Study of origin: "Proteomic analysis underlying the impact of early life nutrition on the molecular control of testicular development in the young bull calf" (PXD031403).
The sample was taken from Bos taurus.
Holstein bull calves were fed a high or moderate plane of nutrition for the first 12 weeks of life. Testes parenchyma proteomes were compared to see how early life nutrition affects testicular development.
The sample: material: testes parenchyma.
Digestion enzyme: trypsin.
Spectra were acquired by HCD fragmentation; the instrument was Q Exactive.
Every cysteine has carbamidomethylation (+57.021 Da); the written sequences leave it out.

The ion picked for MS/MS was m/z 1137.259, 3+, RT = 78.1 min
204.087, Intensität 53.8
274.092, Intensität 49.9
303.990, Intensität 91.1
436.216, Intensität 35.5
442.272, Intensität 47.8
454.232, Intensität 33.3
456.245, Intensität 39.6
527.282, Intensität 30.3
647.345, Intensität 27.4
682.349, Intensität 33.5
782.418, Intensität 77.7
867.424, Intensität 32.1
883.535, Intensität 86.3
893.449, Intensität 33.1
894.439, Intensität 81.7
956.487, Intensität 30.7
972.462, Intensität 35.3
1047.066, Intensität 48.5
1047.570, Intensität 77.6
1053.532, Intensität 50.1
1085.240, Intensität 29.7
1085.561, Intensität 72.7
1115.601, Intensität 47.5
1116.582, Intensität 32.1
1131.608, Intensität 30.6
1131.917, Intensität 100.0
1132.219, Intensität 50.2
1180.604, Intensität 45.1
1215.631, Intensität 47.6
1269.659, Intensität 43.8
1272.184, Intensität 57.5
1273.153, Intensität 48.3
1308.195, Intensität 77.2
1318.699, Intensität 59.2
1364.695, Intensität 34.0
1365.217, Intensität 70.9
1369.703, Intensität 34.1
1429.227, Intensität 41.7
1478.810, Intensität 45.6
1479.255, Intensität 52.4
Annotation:
- 436.216: b(5)-H2O+
- 442.272: y(8)++
- 454.232: b(5)+
- 682.349: b(7)+
- 867.424: b(9)+
- 883.535: y(8)+
- 1047.066: y(21)++
- 1047.570: y(21)++ M+1
- 1115.601: y(22)++
- 1180.604: b(12)+
- 1215.631: y(24)++
- 1269.659: y(12)+
- 1272.184: y(25)++
- 1364.695: y(27)++
- 1429.227: y(28)++
Best hit: VGPAEVENALAEHPAVAESAVVSSPDPVRGEVVK
Reliability: 90%
Modifications: none
Formula: C148H241N41O51
Matched intensity: 35%
Backbone bonds with an ion: 9 of 33
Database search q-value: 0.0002
From protein: Acyl-coenzyme A synthetase ACSM1, mitochondrial (ACSM1, Q9BEA2)
Protein positions: 479-512
Taxon: Bos taurus